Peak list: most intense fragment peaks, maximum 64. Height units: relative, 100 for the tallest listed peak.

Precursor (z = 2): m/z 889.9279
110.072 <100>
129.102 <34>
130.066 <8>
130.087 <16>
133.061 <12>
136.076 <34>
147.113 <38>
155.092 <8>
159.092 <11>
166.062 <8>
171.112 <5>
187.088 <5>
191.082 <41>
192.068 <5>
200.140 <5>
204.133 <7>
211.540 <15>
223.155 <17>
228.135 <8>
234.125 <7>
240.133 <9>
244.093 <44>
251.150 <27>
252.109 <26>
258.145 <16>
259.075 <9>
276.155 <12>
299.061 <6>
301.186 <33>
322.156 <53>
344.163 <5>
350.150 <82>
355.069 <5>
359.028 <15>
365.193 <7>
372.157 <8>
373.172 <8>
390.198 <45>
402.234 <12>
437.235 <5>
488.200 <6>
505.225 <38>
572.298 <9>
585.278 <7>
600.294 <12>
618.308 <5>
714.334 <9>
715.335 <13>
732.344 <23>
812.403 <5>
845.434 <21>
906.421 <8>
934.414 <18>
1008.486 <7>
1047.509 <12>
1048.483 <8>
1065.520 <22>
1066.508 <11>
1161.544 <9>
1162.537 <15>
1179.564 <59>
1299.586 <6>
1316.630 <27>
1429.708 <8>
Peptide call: YWLHNGYINIDNEK
Reliability: almost certain
Lower-ranked matches: n/a
Formula: C82H115N21O24
Precursor mass error: -0.6 ppm
Explained intensity: 77%
Cleavages seen: 11 of 13
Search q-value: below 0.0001
Protein: Cysteine--tRNA ligase (cysS, Q06752)
Location: 253-266
Species: Bacillus subtilis
Residues the ladder does not order: Y1-W2, G6-Y7
Fragment matches: 110.072 (Imm-H); 129.102 (y1-H2O); 130.087 (y1-NH3); 136.076 (Imm-Y); 147.113 (y1); 159.092 (Imm-W); 200.140 (internal-IN-CO); 223.155 (internal-LH-CO); 228.135 (internal-IN); 244.093 (internal-NE); 251.150 (internal-LH); 252.109 (internal-HN); 258.145 (y2-H2O); 276.155 (y2); 322.156 (a2); 350.150 (b2); 365.193 (internal-LHN); 373.172 (y3-NH3); 390.198 (y3); 488.200 (y4-NH3); 505.225 (y4); 572.298 (a4); 600.294 (b4); 618.308 (y5); 714.334 (b5); 732.344 (y6); 845.434 (y7); 906.421 (a7); 934.414 (b7); 1047.509 (b8); 1048.483 (y9-NH3); 1065.520 (y9); 1161.544 (b9); 1162.537 (y10-NH3); 1179.564 (y10); 1299.586 (y11-NH3); 1316.630 (y11); 1429.708 (y12)

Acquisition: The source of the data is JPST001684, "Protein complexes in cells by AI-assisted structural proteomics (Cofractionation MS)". The sample was sourced from Bacillus subtilis subsp. subtilis str. 168. Proteins were cut into peptides with trypsin. Tandem mass spectra were obtained on Q Exactive.